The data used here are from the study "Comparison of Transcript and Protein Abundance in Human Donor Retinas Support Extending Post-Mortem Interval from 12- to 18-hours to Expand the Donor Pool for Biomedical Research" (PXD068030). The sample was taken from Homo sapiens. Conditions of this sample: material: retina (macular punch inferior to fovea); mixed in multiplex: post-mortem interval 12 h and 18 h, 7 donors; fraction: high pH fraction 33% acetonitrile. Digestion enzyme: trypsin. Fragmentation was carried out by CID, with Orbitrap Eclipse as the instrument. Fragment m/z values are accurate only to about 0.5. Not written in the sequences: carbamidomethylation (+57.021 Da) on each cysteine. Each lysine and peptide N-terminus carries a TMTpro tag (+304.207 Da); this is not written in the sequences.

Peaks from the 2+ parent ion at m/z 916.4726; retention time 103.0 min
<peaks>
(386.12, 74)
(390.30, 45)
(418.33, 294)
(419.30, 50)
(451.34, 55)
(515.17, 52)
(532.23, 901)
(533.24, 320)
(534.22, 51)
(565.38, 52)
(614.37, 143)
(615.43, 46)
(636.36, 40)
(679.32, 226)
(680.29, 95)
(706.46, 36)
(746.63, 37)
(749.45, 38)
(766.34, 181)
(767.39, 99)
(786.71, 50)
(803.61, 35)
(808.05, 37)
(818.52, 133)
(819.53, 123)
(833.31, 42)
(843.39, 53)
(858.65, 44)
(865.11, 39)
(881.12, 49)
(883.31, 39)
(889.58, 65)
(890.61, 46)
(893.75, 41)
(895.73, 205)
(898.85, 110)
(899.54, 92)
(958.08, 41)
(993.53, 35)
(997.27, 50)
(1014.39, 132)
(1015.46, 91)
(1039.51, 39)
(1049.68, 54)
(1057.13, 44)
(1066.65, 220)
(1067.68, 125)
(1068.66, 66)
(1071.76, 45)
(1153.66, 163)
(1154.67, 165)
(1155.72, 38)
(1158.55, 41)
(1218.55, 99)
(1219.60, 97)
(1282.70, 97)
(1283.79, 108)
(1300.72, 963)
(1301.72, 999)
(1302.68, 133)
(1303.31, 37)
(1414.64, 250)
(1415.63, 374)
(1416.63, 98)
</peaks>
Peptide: LPVGFTFSFPCQQ
Match confidence: very high
Runners-up: -
PTMs: only the fixed ones | Chemical formula: C80[13C]7H127N17[15N]2O22S | Monoisotopic mass: 1830.9299 Da | Explained intensity: 55% | Cleavages seen: 6 of 12 | Protein match: Hexokinase-1 (HK1, P19367) | Residues: 148-160 | Precursor neutral mass: 1830.931 Da
Ions assigned:
m/z 532.23: y4
m/z 679.32: y5
m/z 766.34: y6
m/z 1014.39: y8
m/z 1218.55: y10
m/z 1414.64: y12
m/z 418.33: b1
m/z 614.37: b3
m/z 818.52: b5
m/z 1066.65: b7
m/z 1153.66: b8
m/z 1300.72: b9
m/z 515.17: y4-NH3
m/z 1282.70: b9-H2O
m/z 390.30: a1
m/z 419.30: b1 iso1
m/z 533.24: y4 iso1
m/z 615.43: b3 iso1
m/z 680.29: y5 iso1
m/z 767.39: y6 iso1
m/z 1015.46: y8 iso1
m/z 1067.68: b7 iso1